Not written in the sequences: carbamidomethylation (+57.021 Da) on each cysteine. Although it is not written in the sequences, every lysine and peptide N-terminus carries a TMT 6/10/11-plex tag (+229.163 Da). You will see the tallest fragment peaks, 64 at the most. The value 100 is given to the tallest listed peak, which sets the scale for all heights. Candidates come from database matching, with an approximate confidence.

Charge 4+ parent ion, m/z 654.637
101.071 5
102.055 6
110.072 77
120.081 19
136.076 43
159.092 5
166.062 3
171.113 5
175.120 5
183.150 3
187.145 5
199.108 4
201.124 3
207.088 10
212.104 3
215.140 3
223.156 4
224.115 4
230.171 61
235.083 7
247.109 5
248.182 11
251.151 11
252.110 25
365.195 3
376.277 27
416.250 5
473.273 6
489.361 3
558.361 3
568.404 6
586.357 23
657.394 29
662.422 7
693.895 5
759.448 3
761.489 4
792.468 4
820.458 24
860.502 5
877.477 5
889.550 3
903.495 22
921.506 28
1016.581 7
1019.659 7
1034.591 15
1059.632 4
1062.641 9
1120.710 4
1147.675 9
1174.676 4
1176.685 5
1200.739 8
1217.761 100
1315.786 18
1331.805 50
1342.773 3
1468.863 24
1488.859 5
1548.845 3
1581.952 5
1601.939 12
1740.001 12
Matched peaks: 101.071: imm. Q, 110.072: imm. H, 120.081: imm. F, 136.076: imm. Y, 159.092: imm. W, 171.113: int. GL, 187.145: int. TL-28, 199.108: int. PT, 212.104: int. NP, 215.140: int. TL, 223.156: int. LH-28, 224.115: int. HN-28, 230.171: cleaved tag, 251.151: int. LH, 252.110: int. HN, 365.195: int. LHN, 376.277: y1, 416.250: b1, 473.273: b2, 558.361: a3, 586.357: b3, 657.394: b4, 662.422: y3-17, 761.489: y4-17, 792.468: a5, 820.458: b5, 889.550: y5-17, 903.495: b6-18, 921.506: b6, 1016.581: b7-18, 1019.659: y6, 1034.591: b7, 1120.710: y7, 1147.675: b8, 1200.739: y8-17, 1217.761: y8, 1331.805: y9, 1468.863: y10, 1581.952: y11
Possible identities:
1. WGLAYTLLHNPTLQVFRK 0.99
Modified residues: only the fixed ones
Formula: C119[13C]8H197N29[15N]2O28
Calculated mass: 2614.5153 Da
Matched intensity: 82%
Bonds covered: 13 of 17
Taxon: Homo sapiens
Order taken from the database: L13-R17

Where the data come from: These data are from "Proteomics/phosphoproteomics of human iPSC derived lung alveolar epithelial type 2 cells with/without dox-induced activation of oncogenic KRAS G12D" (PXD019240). The sample analysed here came from Homo sapiens. Experimental condition: strain: iPSC line with NKX2-1 GFP and SFTPC tdTomato reporters; material: iPSC-derived alveolar epithelial type 2 cells; genotype: doxycycline-inducible KRAS G12D in AAVS1; extract: whole proteome; tmt mix: doxycycline vs vehicle. Digestion enzyme: trypsin. Acquisition was done on Q Exactive HF-X. Note that fragments of known charge are reported as if singly charged.